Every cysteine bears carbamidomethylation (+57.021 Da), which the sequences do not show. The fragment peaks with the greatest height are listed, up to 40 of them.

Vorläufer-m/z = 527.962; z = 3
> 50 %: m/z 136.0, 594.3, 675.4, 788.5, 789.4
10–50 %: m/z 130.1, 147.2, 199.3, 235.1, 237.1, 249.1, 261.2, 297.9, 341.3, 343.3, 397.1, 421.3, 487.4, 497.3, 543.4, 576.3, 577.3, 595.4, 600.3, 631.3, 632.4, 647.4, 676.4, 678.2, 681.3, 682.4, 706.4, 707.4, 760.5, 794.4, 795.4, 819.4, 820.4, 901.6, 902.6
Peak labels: 147.2 = y1, 261.2 = y2, 497.3 = y4, 249.1 = y4²⁺, 594.3 = y5, 297.9 = y5²⁺, 681.3 = y6, 341.3 = y6²⁺, 794.4 = y7, 706.4 = y12²⁺, 576.3 = b4, 675.4 = b5, 788.5 = b6, 901.6 = b7, 543.4 = b9²⁺, 130.1 = y1-NH3, 343.3 = y3-NH3, 595.4 = y5 isotope, 676.4 = b5 isotope, 682.4 = y6 isotope
ID: (+42.01)-ERFTVLISPHVNK, doubtful

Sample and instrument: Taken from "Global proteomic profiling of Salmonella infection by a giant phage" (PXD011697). Peptides were generated by digestion with trypsin. MS/MS acquired on Orbitrap Fusion Lumos. Low-resolution MS/MS; allow 0.5 m/z on fragment masses.